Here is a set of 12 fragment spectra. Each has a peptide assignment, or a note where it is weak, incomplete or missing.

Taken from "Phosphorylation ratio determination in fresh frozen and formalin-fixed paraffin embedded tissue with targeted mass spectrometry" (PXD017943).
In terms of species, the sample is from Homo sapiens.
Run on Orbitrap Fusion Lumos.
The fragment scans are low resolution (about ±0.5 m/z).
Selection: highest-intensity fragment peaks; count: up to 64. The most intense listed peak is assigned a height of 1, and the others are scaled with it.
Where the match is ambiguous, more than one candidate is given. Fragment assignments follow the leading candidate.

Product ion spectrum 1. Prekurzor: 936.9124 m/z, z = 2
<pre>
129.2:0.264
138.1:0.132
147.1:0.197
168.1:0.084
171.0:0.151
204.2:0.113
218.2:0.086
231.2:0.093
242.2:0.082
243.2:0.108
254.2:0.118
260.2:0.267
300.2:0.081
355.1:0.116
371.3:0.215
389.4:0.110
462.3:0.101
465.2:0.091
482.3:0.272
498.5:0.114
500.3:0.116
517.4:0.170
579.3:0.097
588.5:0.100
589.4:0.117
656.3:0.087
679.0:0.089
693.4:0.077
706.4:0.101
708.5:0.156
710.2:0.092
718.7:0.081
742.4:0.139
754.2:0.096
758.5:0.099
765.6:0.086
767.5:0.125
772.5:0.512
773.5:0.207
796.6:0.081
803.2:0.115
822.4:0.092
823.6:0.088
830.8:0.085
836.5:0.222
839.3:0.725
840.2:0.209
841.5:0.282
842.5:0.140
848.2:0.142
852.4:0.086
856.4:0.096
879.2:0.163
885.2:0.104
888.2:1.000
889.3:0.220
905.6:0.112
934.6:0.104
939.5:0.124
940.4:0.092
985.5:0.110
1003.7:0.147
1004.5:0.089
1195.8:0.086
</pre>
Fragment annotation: precursor-H3PO4++ 888.2, y7 772.5, y8-H3PO4 841.5, b7-H3PO4 482.3, y2 260.2, y1-H2O 129.2, b10-H3PO4 836.5, y7 13C 773.5, y1 147.1, y4 517.4, b2 171.0, y8-H3PO4 13C 842.5, y15-H3PO4++ 767.5, y8 939.5, y4-NH3 500.3, y3 389.4, y2-NH3 243.2, y5 588.5, b16-H3PO4++ 758.5, b8-H3PO4 579.3, y8 13C 940.4, b3 242.2, b15-H3PO4++ 693.4
Proposed peptide: LGAGGGS[Phospho]PEKS[Phospho]PSAQELK
Confidence in the match: high, 85%
Next best: LGAGGGS[Phospho]PEKSPS[Phospho]AQELK, very low, 10%
These differ only in where the modification sits.
Monoisotopic mass: 1871.8067 Da | Matched intensity: 48% | Organism: Homo sapiens

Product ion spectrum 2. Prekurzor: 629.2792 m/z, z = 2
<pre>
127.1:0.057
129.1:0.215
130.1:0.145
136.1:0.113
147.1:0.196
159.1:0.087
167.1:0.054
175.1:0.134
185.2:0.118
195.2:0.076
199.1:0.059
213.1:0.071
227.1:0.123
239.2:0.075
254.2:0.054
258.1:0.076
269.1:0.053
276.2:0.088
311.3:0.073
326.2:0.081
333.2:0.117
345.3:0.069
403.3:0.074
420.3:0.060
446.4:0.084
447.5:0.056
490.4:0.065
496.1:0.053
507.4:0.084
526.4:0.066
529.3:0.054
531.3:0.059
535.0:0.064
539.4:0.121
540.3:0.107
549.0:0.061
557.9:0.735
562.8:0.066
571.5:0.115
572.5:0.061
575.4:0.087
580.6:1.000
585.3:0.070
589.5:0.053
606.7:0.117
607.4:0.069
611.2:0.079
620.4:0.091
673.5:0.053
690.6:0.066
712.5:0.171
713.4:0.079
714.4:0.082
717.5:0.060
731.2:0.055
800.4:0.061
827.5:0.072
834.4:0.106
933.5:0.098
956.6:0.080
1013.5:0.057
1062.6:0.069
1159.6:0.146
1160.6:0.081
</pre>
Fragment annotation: precursor-H3PO4++ 580.6, y1-H2O 129.1, y1 or a2 147.1, b2 175.1, y3 333.2, precursor-H2O++ 620.4, b3 or y2 276.2, b11-H3PO4++ 507.4, b9-H3PO4 827.5, b11-H3PO4 1013.5
Proposed peptide: SSTAPTGS[Phospho]RGEK
Confidence in the match: moderate, 80%
Next best: SSTAPT[Phospho]GSRGEK, very low, 15%
These differ only in where the modification sits.

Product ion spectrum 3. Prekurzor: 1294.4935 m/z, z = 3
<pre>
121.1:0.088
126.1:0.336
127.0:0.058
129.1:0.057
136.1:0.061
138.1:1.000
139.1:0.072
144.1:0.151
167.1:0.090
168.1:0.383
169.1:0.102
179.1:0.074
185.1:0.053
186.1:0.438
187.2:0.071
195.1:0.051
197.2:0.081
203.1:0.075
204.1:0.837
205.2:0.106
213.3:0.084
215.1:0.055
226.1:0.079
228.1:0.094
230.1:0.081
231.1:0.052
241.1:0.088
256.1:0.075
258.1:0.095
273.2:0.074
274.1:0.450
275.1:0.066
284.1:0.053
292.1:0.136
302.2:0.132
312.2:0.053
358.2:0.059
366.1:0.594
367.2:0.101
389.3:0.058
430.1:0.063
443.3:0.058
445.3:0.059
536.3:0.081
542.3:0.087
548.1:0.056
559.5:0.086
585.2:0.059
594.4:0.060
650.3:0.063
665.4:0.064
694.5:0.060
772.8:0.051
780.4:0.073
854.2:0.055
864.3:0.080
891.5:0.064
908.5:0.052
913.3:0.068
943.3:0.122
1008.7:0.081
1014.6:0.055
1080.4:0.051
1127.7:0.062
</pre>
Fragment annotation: nothing assigned
Proposed peptide: unidentified

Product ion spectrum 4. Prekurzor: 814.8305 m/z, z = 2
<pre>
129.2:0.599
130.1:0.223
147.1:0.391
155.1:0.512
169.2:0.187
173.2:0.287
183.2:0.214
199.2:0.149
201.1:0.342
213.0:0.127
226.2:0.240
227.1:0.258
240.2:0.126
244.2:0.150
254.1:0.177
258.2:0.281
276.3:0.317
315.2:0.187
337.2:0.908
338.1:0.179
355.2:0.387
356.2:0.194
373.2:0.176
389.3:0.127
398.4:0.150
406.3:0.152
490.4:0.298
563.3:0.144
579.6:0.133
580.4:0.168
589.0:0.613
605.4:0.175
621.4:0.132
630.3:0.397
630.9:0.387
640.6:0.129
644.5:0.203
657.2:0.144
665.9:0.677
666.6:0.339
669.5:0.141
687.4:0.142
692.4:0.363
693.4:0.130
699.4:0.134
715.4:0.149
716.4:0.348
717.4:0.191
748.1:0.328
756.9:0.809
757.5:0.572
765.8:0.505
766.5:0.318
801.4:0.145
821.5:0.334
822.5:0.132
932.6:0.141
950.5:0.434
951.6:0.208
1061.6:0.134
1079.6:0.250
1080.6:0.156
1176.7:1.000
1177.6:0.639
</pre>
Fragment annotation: y10 1176.7, y12-H3PO4++ 665.9, y10 13C 1177.6, y10++ 589.0, y1-H2O 129.2, precursor-H3PO4++ 765.8, y8 950.5, y11-H3PO4++ 630.3, y1 147.1, b4-H3PO4 355.2, y6 692.4, b2 201.1, y7 821.5, y2 276.3, y4 490.4, a2 173.2, y2-H2O 258.2, y9 1079.6, b2-H2O 183.2, y8 13C 951.6, b3-H2O 254.1, y5 605.4, y9 13C 1080.6, a3 244.2, y8-H2O 932.6, y7 13C 822.5, y6 13C 693.4, y3 389.3
Proposed peptide: EAAT[Phospho]PEEESDTLEK
Confidence in the match: very high, 99%
Monoisotopic mass: 1627.6502 Da | Matched intensity: 52% | Organism: Homo sapiens

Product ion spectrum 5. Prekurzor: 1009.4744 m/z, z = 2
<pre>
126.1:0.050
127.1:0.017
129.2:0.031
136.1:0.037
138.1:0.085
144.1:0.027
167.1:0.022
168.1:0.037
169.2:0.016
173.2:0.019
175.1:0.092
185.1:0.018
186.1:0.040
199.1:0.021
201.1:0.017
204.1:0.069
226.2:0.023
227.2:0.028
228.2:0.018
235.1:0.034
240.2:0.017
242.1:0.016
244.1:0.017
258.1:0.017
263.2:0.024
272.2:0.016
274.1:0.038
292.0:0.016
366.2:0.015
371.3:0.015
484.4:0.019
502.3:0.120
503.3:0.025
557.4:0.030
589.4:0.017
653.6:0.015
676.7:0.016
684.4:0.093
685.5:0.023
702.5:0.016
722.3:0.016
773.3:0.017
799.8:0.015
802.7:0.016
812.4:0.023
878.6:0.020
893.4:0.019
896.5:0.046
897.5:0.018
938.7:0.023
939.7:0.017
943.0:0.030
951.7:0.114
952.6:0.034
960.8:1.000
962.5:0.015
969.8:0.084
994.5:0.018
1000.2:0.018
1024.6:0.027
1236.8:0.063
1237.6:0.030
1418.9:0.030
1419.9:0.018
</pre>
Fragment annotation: nothing assigned
Proposed peptide: no confident match

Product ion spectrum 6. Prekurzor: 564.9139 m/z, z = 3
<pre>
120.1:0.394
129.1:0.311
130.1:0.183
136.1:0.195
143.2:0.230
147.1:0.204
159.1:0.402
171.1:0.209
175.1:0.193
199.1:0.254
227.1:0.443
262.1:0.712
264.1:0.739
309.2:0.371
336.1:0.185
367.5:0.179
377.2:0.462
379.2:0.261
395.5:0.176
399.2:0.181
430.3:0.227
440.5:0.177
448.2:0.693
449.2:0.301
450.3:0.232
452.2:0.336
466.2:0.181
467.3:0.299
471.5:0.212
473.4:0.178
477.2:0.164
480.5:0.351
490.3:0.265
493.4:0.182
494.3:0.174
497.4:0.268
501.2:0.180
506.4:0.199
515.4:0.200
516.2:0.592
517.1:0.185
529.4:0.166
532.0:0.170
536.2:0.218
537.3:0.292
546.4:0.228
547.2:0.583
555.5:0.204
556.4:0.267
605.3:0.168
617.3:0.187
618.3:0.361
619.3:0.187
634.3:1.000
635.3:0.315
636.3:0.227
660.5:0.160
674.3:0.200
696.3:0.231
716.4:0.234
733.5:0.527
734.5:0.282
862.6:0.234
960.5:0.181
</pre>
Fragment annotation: y5 634.3, y2 262.1, y4 448.2, y6 733.5, y3 377.2, immonium W 159.1, y8++ or b9++ 480.5, b5-H3PO4 452.2, y5 13C 635.3, y6 13C 734.5, b13++ or y6-NH3 716.4, b2-H2O 171.1, y1 175.1, y5-NH3 617.3, b9 960.5
Proposed peptide: STS[Phospho]PPPSPEVWADSR
Confidence in the match: low, 40%
Next best: STSPPPS[Phospho]PEVWADSR, very low, 25%; S[Phospho]TSPPPSPEVWADSR, very low, 20%; ST[Phospho]SPPPSPEVWADSR, very low, 15%
These differ only in where the modification sits.
Organism: Homo sapiens

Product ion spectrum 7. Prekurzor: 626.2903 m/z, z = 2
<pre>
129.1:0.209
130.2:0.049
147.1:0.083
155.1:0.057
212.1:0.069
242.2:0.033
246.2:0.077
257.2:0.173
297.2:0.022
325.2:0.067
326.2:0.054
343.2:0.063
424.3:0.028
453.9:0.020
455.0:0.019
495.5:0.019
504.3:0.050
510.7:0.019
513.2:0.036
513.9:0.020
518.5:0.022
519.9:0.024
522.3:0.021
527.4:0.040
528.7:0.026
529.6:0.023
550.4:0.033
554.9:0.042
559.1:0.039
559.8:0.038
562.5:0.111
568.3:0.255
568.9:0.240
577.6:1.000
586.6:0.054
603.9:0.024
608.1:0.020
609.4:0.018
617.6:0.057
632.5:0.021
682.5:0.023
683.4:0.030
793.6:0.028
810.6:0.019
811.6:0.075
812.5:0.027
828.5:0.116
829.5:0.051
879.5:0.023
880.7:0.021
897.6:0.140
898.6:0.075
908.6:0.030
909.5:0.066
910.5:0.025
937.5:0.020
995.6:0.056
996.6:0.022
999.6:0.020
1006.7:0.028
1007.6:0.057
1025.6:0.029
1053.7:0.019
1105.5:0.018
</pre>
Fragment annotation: precursor-H3PO4++ 577.6, y11-H2O++ 568.9, y1-H2O 129.1, y1 147.1, y8-H3PO4 811.6, b4-H2O 325.2, y8 909.5, b4 343.2, b11-H3PO4 1007.6, b2 155.1, b11-H3PO4++ 504.3, b3 242.2, b7 683.4, y8-H3PO4 13C 812.5, y8 13C 910.5, y10-H3PO4 999.6, b11 1105.5
Proposed peptide: PGSTPSRPS[Phospho]SAK
Confidence in the match: high, 90%
Monoisotopic mass: 1250.5656 Da | Matched intensity: 49%

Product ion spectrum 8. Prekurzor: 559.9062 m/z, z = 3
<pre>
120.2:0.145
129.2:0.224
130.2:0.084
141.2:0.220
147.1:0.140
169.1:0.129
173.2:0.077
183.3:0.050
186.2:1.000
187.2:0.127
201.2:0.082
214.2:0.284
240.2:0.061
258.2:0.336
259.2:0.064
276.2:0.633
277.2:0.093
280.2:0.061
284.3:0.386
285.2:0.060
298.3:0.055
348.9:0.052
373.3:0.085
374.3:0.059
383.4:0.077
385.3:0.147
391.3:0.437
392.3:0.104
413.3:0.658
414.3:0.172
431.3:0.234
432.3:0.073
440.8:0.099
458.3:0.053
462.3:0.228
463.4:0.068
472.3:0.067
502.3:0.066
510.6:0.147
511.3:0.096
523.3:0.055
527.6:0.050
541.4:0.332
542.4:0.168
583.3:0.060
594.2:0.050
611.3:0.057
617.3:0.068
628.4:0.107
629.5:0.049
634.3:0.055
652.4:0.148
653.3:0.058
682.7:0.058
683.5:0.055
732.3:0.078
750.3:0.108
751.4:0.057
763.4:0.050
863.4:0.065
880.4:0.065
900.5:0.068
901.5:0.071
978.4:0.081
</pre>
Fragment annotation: b2 186.2, y3 413.3, y2-H3PO4 258.2, y4-H3PO4 462.3, immonium F 120.2, b2-NH3 169.1, b8++ 440.8, y5 617.3, y4-H3PO4 13C 463.4, b8 880.4, y9++ 583.3
Proposed peptide: KGLDVTHET[Phospho]GFGT[Phospho]R
Confidence in the match: very high, 98%
Monoisotopic mass: 1676.6961 Da | Matched intensity: 31%

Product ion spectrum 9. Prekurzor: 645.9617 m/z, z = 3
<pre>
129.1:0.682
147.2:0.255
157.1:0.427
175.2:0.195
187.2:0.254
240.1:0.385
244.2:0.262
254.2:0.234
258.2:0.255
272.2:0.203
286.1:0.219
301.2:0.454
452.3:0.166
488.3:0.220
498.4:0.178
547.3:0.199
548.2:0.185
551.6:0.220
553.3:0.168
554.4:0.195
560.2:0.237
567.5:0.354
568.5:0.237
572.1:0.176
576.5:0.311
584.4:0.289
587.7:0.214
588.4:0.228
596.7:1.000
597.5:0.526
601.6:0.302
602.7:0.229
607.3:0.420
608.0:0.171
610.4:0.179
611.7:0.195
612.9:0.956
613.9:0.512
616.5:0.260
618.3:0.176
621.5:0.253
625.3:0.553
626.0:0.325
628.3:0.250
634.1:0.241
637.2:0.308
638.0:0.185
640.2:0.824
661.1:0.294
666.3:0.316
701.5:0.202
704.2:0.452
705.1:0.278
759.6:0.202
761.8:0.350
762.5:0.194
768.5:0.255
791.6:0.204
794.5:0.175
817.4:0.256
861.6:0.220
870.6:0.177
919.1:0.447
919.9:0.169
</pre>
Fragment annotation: precursor-H2O+++ 640.2, a2 or y1-H2O 129.1, y11++ 625.3, y3 301.2, y13++ 704.2, y17++ 919.1, b2 157.1, y14++ 761.8, y6 666.3, y11-H3PO4++ or y10++ 576.5, y12++ 661.1, y1 147.2, a3 258.2, y2-NH3 187.2, b3 286.1, b10-H2O++ 498.4, b11++ 572.1, y7 794.5
Proposed peptide: VGEQDSAPTQEKPTS[Phospho]PGK
Confidence in the match: high, 90%
Next best: VGEQDSAPTQEKPT[Phospho]SPGK, very low, 5%
These differ only in where the modification sits.
Monoisotopic mass: 1934.8623 Da | Matched intensity: 34% | Organism: Homo sapiens

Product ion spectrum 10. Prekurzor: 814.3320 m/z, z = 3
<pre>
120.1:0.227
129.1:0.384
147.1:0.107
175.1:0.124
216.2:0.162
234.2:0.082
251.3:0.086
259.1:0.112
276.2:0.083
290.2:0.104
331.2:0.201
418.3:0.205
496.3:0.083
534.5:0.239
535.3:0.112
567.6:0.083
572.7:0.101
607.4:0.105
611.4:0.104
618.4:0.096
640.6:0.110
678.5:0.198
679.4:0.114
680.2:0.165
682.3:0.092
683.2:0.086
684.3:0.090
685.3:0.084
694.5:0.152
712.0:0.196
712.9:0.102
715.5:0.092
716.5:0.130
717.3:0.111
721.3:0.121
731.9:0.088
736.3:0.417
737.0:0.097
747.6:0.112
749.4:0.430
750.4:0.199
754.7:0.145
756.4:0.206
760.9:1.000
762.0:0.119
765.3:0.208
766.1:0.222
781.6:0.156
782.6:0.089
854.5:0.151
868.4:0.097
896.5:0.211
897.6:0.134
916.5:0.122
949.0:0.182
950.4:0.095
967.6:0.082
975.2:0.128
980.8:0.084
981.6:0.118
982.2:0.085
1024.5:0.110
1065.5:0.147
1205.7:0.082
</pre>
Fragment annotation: b7 749.4, a1 or y1-H2O 129.1, immonium F 120.1, b8 896.5, y4 418.3, y3 331.2, b7 13C 750.4, b6 678.5, y2-H2O 216.2, b8 13C 897.6, b6 13C 679.4, b9 1024.5, y1 147.1, b5 607.4, a8 868.4, y6 618.4, y18-H3PO4++ 950.4, y2 234.2
Proposed peptide: RTEGYAAFQEDS[Phospho]SGDEAESPSK
Confidence in the match: low, 50%
Next best: RTEGYAAFQEDSS[Phospho]GDEAESPSK, low, 45%
These differ only in where the modification sits.
Organism: Homo sapiens

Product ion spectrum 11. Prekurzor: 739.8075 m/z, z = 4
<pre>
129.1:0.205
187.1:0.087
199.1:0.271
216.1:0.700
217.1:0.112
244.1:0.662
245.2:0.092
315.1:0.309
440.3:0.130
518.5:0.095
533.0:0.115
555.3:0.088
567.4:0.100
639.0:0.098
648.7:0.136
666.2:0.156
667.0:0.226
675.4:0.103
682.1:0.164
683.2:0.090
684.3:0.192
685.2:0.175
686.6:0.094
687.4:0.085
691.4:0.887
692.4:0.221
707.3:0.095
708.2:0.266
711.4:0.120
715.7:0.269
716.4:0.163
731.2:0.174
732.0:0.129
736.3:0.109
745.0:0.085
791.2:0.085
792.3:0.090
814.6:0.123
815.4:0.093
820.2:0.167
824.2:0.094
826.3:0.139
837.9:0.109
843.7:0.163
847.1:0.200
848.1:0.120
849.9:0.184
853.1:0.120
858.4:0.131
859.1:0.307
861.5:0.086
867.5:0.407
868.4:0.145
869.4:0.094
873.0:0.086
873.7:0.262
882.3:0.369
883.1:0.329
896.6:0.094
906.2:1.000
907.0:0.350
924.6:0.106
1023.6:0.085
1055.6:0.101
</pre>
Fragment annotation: nothing assigned
Proposed peptide: not identified

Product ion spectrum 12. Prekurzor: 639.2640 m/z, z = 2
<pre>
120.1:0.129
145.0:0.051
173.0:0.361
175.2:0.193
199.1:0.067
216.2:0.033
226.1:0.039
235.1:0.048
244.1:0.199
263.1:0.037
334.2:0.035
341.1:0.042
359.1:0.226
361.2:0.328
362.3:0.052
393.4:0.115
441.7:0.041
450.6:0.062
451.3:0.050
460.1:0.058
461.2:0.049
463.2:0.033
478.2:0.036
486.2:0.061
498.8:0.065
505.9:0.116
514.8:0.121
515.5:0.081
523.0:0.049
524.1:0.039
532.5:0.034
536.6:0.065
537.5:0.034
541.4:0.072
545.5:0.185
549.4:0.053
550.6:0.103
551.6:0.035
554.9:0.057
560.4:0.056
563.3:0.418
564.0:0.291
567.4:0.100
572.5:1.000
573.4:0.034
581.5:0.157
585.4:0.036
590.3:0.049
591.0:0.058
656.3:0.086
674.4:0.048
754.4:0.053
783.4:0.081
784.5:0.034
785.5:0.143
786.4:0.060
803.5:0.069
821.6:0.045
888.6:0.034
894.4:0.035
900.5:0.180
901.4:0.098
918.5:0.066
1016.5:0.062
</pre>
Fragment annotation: b3-H2O 359.1, b2-H2O or y2-H3PO4 244.1, y1 175.2, b6-H2O 656.3, y7-H3PO4 803.5, y8 1016.5, y7++ 451.3, b6 674.4
Proposed peptide: TC[Carbamidomethyl]DPSLVYS[Phospho]R
Confidence in the match: low, 60%
Next best: TC[Carbamidomethyl]DPS[Phospho]LVYSR, very low, 35%
These differ only in where the modification sits.